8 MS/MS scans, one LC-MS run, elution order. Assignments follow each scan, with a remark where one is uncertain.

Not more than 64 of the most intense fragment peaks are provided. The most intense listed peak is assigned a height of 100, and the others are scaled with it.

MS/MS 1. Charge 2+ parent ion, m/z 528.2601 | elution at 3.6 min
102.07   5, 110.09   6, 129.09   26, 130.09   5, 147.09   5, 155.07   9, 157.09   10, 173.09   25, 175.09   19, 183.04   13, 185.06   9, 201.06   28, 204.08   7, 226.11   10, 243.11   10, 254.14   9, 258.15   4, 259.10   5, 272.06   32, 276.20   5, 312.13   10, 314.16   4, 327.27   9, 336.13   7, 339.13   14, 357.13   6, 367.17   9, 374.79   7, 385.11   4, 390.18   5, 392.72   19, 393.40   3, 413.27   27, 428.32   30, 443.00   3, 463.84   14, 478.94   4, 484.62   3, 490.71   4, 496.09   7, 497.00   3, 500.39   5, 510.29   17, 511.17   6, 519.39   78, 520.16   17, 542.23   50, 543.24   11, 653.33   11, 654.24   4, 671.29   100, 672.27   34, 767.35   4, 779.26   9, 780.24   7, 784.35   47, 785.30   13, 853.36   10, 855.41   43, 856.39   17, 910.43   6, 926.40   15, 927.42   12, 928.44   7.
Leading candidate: EAALEETHR (confident, 98%)
Fragment assignments: y1 (175.09), y2 (312.13), y3 (413.27), y4 (542.23), y5 (671.29), y5^2 (336.13), y6 (784.35), y6^2 (392.72), y7 (855.41), y7^2 (428.32), y8 (926.40), y8^2 (463.84), b2 (201.06), b3 (272.06), b4 (385.11), y1-H2O (157.09), y5-H2O (653.33), y5-H2O^2 (327.27), y6-NH3 (767.35), b2-H2O (183.04), b3-H2O (254.14), b4-H2O (367.17), a1 (102.07), a2 (173.09), a8 (853.36), precursor-H2O^2 (519.39), imm. H (110.09), y4+i (543.24), y5+i (672.27), y6+i (785.30), y7+i (856.39)

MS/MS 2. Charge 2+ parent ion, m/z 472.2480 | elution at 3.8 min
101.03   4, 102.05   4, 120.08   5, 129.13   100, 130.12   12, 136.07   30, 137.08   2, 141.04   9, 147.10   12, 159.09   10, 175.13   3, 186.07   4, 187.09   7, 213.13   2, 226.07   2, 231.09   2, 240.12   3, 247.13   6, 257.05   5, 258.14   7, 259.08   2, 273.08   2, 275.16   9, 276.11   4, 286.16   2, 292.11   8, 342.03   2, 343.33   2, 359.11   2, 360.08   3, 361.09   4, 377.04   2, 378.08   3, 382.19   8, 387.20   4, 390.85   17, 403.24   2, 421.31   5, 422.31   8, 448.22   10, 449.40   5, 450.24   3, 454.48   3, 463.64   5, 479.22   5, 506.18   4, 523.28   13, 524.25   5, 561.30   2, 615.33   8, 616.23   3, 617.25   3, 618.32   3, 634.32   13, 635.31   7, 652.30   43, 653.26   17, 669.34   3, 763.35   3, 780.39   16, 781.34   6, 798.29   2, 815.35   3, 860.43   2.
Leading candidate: YKETFQK (confident, 99%)
Fragment assignments: y1 (147.10), y3 (422.31), y4 (523.28), y5 (652.30), y6 (780.39), y6^2 (390.85), b2 (292.11), b3 (421.31), b5 (669.34), y1-H2O (129.13), y2-NH3 (258.14), y5-H2O (634.32), y6-NH3 (763.35), b3-H2O (403.24), y2 or b2-NH3 (275.16), imm. F (120.08), y4+i (524.25), y5+i (653.26), y6+i (781.34)

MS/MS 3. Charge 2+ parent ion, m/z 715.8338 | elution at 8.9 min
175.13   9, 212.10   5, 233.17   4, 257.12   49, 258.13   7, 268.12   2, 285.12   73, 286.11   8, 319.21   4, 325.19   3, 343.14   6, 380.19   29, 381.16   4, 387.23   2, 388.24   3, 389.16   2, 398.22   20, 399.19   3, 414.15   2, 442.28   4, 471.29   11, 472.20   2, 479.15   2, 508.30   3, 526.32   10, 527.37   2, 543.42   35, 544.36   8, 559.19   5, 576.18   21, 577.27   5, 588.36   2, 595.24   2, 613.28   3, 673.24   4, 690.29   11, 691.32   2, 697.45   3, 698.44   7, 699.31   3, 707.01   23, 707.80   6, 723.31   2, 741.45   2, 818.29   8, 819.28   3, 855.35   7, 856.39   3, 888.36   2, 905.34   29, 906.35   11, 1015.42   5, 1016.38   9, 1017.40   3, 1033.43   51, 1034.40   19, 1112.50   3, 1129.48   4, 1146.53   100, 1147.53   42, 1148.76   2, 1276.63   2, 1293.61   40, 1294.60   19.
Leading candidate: HFIQSQNPC[Carbamidomethyl]GSR (confident, 99%)
Fragment assignments: y1 (175.13), y3 (319.21), y4 (479.15), y5 (576.18), y6 (690.29), y7 (818.29), y8 (905.34), y9 (1033.43), y10 (1146.53), y11 (1293.61), b2 (285.12), b3 (398.22), b4 (526.32), b5 (613.28), b6 (741.45), b7 (855.35), b9 (1112.50), y5-NH3 (559.19), y6-NH3 (673.24), y8-NH3 (888.36), y9-H2O (1015.42), y9-NH3 (1016.38), y10-NH3 (1129.48), y11-NH3 (1276.63), b2-NH3 (268.12), b3-H2O (380.19), b4-H2O (508.30), b5-H2O (595.24), b6-H2O (723.31), a2 (257.12), precursor-H2O^2 (707.01), b3+i (399.19), b4+i (527.37), y5+i (577.27), y6+i (691.32), y7+i (819.28), b7+i (856.39), y8+i (906.35), y9-NH3+i (1017.40), y9+i (1034.40), y10+i (1147.53), y11+i (1294.60)

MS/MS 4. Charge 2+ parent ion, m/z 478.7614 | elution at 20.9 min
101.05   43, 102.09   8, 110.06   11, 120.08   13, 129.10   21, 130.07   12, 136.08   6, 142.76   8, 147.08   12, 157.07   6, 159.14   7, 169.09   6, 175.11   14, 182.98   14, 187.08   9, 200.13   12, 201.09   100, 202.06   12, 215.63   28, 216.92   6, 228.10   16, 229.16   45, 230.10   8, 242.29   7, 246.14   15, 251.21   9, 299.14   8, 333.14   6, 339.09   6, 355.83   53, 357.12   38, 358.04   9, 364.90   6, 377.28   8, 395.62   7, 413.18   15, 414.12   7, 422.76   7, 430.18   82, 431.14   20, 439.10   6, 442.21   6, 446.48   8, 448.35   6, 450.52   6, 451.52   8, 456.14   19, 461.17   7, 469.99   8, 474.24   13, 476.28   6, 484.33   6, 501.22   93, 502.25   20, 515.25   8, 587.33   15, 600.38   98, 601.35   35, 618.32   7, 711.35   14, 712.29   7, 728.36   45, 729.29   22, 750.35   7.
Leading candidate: DLQVAPGTR (confident, 99%)
Fragment assignments: y1 (175.11), y3 (333.14), y4 (430.18), y4^2 (215.63), y5 (501.22), y5^2 (251.21), y6 (600.38), y7 (728.36), b2 (229.16), b3 (357.12), b4 (456.14), y1-H2O (157.07), y4-NH3 (413.18), y7-NH3 (711.35), b3-H2O (339.09), b4-NH3 (439.10), a2 (201.09), precursor-H2O^2 (469.99), b3+i (358.04), y4+i (431.14), y5+i (502.25), y6+i (601.35), y7-NH3+i (712.29), y7+i (729.29)

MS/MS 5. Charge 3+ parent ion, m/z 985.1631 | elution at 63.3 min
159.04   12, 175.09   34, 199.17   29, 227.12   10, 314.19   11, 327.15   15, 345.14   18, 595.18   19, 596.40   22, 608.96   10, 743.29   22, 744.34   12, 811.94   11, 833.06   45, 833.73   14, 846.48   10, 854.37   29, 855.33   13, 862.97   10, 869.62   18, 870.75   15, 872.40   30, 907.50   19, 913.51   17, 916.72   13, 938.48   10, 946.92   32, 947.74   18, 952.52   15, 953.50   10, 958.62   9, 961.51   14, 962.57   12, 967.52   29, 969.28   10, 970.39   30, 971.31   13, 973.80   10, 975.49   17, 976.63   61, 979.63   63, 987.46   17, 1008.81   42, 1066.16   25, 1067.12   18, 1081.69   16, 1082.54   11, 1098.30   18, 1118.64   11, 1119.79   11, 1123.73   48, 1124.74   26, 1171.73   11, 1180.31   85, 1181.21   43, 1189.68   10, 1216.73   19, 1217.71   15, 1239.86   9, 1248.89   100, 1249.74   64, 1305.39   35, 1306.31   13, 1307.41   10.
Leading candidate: DTQIHLDDALRSQEDLKEQLAMVER (tentative, 50%); DTQLHLDDALRSQEDLKEQLAMVER (tentative, 50%)
Fragment assignments (first sequence): y1 (175.09), y7 (846.48), y8 (975.49), y10 (1216.73), y10^2 (608.96), y15^2 (916.72), y17^2 (1008.81), y18^2 (1066.16), y19^2 (1123.73), y20^2 (1180.31), y21^2 (1248.89), y21^3 (833.06), y22^2 (1305.39), y24^3 (946.92), b3 (345.14), b5 (595.18), b8 (938.48), b14^2 (811.94), b15^2 (869.62), b19^2 (1118.64), b3-H2O (327.15), y10+i (1217.71)

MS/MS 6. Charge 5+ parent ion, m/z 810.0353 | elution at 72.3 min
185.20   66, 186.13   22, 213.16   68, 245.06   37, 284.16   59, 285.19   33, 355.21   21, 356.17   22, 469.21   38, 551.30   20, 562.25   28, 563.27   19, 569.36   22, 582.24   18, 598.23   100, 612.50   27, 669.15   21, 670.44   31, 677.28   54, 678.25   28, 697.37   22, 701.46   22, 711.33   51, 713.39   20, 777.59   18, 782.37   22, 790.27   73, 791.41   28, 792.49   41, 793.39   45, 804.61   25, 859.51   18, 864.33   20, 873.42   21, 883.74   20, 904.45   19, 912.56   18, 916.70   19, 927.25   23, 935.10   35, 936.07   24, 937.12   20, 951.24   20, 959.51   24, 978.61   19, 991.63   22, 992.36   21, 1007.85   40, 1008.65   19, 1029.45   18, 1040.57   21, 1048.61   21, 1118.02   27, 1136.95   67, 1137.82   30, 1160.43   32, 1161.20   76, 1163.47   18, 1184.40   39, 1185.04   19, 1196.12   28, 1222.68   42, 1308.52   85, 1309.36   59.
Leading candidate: VLAVNAAGESDPAHVPEPVLVKDRLEPPELILDANMAR (fairly confident, 90%)
Fragment assignments: y5 (562.25), y6 (677.28), y7 (790.27), y12^2 (670.44), y18^2 (1040.57), y23^2 (1308.52), y25^3 (951.24), y31^3 (1136.95), y32^3 (1160.43), b2 (213.16), b3 (284.16), b10 (912.56), b30^3 (1048.61), b6-NH3 (551.30), a2 (185.20), a4 (355.21), y16^2 or b19^2 (927.25), y6+i (678.25), y7+i (791.41)

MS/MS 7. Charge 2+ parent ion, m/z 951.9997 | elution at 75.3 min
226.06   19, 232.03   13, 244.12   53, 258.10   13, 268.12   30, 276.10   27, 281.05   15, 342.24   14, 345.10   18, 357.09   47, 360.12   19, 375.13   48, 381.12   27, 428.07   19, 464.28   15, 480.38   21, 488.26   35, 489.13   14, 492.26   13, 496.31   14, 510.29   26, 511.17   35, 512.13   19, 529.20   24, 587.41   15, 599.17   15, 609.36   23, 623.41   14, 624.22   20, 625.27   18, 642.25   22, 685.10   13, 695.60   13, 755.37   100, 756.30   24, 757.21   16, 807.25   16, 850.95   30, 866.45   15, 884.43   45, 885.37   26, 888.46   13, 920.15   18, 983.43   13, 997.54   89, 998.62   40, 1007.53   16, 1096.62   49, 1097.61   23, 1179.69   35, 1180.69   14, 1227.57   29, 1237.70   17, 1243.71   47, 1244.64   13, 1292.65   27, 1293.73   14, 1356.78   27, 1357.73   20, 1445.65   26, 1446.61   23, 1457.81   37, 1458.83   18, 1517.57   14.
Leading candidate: ENMATLM[Oxidation]VLEPAVIVEK (confident, 98%)
Fragment assignments: y2 (276.10), y4 (488.26), y5 (587.41), y7 (755.37), y8 (884.43), y9 (997.54), y10 (1096.62), y11 (1243.71), y12 (1356.78), y13 (1457.81), b2 (244.12), b7 (807.25), y2-H2O (258.10), y8-H2O (866.45), b2-H2O (226.06), b3-H2O (357.09), b4-H2O (428.07), b5-H2O (529.20), b6-H2O (642.25), b11-H2O (1227.57), b3 or y3 (375.13), y4+i (489.13), y7+i (756.30), y8+i (885.37), y9+i (998.62), y10+i (1097.61), y11+i (1244.64), y12+i (1357.73), y13+i (1458.83)

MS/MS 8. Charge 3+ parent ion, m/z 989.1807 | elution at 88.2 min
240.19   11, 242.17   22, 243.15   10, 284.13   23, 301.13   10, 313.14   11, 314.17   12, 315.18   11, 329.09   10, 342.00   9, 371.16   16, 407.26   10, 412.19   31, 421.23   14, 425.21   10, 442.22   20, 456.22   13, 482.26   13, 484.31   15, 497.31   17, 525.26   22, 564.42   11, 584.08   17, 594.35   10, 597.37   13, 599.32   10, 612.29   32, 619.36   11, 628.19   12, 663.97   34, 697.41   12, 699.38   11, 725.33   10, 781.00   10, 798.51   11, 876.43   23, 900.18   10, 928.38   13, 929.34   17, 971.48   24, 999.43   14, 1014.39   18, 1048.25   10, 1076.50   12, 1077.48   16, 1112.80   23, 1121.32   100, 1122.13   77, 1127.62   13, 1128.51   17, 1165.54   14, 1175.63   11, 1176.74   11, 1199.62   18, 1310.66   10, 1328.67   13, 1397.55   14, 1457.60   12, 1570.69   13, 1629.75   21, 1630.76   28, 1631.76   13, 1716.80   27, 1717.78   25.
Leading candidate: LQAELGIPGEQISPEDIVFMTIYHHK (confident, 99%)
Fragment assignments: y2 (284.13), y3 (421.23), y7 (929.34), y8 (1076.50), y9 (1175.63), y13 (1629.75), y14 (1716.80), y19^2 (1121.32), b2 (242.17), b3 (313.14), b4 (442.22), b6 (612.29), b7 (725.33), b8^2 (412.19), b4-NH3 (425.21), b6-H2O (594.35), y5 or a7 (697.41), y14+i (1717.78)

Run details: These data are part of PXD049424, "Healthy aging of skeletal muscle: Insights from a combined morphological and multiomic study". Species: Homo sapiens. Proteins were proteolysed with trypsin. MS2 spectra: HCD, acquired on Orbitrap Fusion Lumos. MS2 resolution: low (0.5 m/z tolerance).